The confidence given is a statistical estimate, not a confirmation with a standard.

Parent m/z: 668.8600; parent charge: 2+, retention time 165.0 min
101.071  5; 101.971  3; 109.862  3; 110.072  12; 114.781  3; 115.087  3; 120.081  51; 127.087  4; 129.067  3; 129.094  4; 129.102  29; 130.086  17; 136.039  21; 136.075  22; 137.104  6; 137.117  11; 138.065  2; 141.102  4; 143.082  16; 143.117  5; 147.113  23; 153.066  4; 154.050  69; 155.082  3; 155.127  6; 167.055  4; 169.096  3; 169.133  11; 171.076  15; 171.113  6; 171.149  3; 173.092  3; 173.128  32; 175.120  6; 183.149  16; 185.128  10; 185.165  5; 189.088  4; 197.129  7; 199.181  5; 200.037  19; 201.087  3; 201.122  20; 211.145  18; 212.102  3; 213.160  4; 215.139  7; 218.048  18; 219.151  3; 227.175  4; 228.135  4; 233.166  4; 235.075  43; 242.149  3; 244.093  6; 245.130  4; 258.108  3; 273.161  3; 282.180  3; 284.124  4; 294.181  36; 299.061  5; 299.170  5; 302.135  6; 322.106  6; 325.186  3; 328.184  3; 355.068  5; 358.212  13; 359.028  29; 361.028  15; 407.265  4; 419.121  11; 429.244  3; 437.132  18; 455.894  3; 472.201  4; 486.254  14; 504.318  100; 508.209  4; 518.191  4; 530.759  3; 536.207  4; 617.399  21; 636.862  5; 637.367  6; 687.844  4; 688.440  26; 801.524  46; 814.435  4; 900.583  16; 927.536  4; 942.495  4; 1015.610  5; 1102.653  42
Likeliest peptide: SM(ox)SDVLALPIFK - firm
PTMs: oxidation on M2
Molecular formula: C61H101N13O18S
Calculated monoisotopic mass: 1335.7108 Da
Precursor error: -4.0 ppm
Share of listed intensity explained: 56%
Stretches of unproven order: S1-M2
Assigned peaks:
m/z 120.081: Imm-F
m/z 129.102: y1-H2O
m/z 130.086: y1-NH3
m/z 147.113: y1
m/z 171.076: b2-CH4SO
m/z 183.149: internal LP-CO
m/z 185.128: internal LA
m/z 185.165: internal VL-CO
m/z 211.145: internal LP
m/z 213.160: internal VL
m/z 235.075: b2
m/z 258.108: b3-CH4SO
m/z 282.180: internal ALP
m/z 284.124: internal SDV-H2O
m/z 294.181: y2
m/z 302.135: internal SDV
m/z 322.106: b3
m/z 328.184: internal DVL
m/z 358.212: internal PIF
m/z 407.265: y3
m/z 419.121: b4-H2O
m/z 437.132: b4
m/z 472.201: b5-CH4SO
m/z 504.318: y4
m/z 508.209: a5
m/z 518.191: b5-H2O
m/z 536.207: b5
m/z 617.399: y5
m/z 636.862: parent-CH4SO²⁺
m/z 637.367: parent-CH4SO²⁺ isotope
m/z 688.440: y6
m/z 801.524: y7
m/z 900.583: y8
m/z 1015.610: y9
m/z 1102.653: y10

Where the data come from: organism=Homo sapiens. Sample conditions: material: prostate tissue, FFPE radical prostatectomy; method: Super-SILAC spike-in standard, Q Exactive; extract: whole cell protein extract, FASP digest, SAX fractionation. Fragmentation was done with HCD.